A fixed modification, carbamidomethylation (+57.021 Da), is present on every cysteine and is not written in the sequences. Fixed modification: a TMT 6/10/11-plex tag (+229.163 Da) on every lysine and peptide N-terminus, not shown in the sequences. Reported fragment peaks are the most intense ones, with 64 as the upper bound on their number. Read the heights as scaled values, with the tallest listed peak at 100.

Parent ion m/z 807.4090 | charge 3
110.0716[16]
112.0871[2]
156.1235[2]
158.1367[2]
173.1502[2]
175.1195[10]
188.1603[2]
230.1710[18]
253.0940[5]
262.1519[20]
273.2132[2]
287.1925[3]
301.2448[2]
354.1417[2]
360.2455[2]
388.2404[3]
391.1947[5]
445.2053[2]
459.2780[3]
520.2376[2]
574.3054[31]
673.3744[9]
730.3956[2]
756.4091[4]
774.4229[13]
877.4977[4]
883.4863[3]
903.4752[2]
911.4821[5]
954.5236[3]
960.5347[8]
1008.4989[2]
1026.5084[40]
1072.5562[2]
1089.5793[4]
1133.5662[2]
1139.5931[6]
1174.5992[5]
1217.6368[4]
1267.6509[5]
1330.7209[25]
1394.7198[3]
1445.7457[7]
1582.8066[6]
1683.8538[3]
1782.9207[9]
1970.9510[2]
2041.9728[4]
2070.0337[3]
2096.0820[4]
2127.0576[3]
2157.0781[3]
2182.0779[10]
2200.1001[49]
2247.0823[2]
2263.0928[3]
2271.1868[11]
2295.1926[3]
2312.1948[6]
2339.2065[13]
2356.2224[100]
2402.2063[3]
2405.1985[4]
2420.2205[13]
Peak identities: 110.0716 (immonium H), 112.0871 (immonium R-NH3), 175.1195 (y1), 230.1710 (cleaved tag), 262.1519 (y2), 287.1925 (b1), 354.1417 (int. THD), 360.2455 (a2), 388.2404 (b2), 391.1947 (y3), 459.2780 (b3), 520.2376 (y4), 574.3054 (b4), 673.3744 (b5), 756.4091 (b6-H2O), 774.4229 (b6), 877.4977 (y5), 883.4863 (a7), 911.4821 (b7), 960.5347 (y6-CH4SO), 1008.4989 (b8-H2O), 1026.5084 (b8), 1089.5793 (y7-CH4SO), 1139.5931 (b9), 1217.6368 (y8-CH4SO), 1267.6509 (b10), 1330.7209 (y9-CH4SO), 1394.7198 (y9), 1445.7457 (y10-CH4SO), 1582.8066 (y11-CH4SO), 1683.8538 (y12-CH4SO), 1782.9207 (y13-CH4SO), 2070.0337 (y16-CH4SO), 2420.2205 (prec)
Shortlist:
  GTADVTHDLQEM(ox)KEESR - 0.99
Modifications: oxidation on M12
Precursor mass error: -0.1 ppm
Intensity explained: 53%
Bond coverage: 15 of 16
Observed mass: 2419.205 Da

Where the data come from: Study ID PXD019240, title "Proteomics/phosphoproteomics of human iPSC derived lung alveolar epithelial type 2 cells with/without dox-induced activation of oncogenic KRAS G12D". Source organism: Homo sapiens. Sample details: strain: iPSC line with NKX2-1 GFP and SFTPC tdTomato reporters; material: iPSC-derived alveolar epithelial type 2 cells; genotype: doxycycline-inducible KRAS G12D in AAVS1; extract: whole proteome; tmt mix: doxycycline vs vehicle. Digestion of the proteins employed trypsin. Instrument: Q Exactive HF-X. These are deconvoluted peaks, so an ion of higher charge, the precursor included, can appear at its 1+ m/z.